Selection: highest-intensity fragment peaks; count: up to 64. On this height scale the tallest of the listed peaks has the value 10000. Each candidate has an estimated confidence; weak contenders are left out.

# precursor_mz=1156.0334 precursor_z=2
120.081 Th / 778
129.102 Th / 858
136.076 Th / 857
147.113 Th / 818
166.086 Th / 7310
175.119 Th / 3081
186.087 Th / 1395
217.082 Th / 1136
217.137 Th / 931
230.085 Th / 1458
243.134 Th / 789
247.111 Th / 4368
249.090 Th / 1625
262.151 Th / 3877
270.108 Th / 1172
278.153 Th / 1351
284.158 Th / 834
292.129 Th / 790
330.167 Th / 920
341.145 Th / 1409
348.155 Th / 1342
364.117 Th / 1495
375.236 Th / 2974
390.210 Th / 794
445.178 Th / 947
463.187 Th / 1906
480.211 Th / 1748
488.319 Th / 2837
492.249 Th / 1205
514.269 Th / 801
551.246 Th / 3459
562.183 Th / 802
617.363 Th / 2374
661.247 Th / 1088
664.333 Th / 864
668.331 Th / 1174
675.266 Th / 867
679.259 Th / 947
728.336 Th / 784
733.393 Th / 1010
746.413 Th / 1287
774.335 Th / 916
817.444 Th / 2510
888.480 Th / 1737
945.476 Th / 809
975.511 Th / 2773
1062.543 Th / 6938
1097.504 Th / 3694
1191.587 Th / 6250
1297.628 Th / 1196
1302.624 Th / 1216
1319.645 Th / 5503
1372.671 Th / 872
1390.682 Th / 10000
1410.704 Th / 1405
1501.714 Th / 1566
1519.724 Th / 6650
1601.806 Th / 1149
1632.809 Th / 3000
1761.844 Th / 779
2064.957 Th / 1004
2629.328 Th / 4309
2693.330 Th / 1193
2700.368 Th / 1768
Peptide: VM(+15.99)TDSELEAQESSAAEEIISR
Match confidence: 99%
Elemental formula: C93H155N25O41S
Error: -0.5 ppm
Bonds covered: 18 of 20
Residues whose order the peaks leave open: V1-M2, A15-E16
Annotated peaks: 175.119 = y1, 262.151 = y2, 375.236 = y3, 488.319 = y4, 617.363 = y5, 817.444 = y7, 888.480 = y8, 975.511 = y9, 1062.543 = y10, 1191.587 = y11, 1319.645 = y12, 1390.682 = y13, 1519.724 = y14, 1632.809 = y15, 1761.844 = y16, 2064.957 = y19, 247.111 = b2, 348.155 = b3, 463.187 = b4, 679.259 = b6, 1302.624 = y12-NH3, 1372.671 = y13-H2O, 1501.714 = y14-H2O, 1097.504 = y20-H2O++, 445.178 = b4-H2O, 661.247 = b6-H2O, 774.335 = b7-H2O, 217.082 = int. TD, 243.134 = int. EL, 249.090 = int. M(+15.99)T, 330.167 = int. SEL, 364.117 = int. M(+15.99)TD

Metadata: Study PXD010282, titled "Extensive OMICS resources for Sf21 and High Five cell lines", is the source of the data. Organisms in this study: Spodoptera frugiperda and Trichoplusia ni. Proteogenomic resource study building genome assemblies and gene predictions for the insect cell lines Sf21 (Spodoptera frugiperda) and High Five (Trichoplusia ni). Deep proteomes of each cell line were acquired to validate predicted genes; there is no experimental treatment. Sample conditions: strain: Sf21; material: cells; extract: tryptic peptides, high pH reversed-phase prefractionated; method: MaxQuant Andromeda peak list, HCD FTMS. The protein sample was treated with trypsin for digestion. Charge deconvolution was applied to those fragments whose charge was readable.